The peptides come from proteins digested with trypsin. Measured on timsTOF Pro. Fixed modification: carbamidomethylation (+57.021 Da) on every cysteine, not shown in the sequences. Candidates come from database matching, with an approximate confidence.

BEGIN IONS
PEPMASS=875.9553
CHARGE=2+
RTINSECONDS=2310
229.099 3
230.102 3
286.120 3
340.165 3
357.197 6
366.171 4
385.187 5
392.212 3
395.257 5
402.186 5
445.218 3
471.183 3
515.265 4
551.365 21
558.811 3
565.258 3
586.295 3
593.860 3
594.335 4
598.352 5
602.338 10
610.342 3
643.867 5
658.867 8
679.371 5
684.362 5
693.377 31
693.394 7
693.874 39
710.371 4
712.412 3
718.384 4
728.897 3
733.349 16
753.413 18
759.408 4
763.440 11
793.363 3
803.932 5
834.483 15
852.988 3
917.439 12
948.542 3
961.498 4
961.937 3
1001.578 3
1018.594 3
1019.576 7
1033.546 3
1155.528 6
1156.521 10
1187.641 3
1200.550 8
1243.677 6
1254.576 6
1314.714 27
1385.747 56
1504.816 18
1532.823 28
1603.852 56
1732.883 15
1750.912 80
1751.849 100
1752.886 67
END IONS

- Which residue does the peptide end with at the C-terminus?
  E = glutamate.

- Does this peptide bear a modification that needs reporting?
  No, nothing to report.

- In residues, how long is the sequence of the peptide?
  A total of 17 residues.

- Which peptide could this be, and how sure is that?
  APLLRPDAPSPAQAFAE
Match probability: 99%

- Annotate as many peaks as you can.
    1750.91 p
  1385.75 b14
  1603.85 b16
  693.87 b14^2+ iso1
  693.38 b14^2+
  1532.82 b15
  1314.71 b13
  551.37 b5
  1504.82 a15
  733.35 y7
  834.48 b8
  917.44 y9
  763.44 b7
  1200.55 y12
  565.26 y5
  586.30 int(PAQAFA)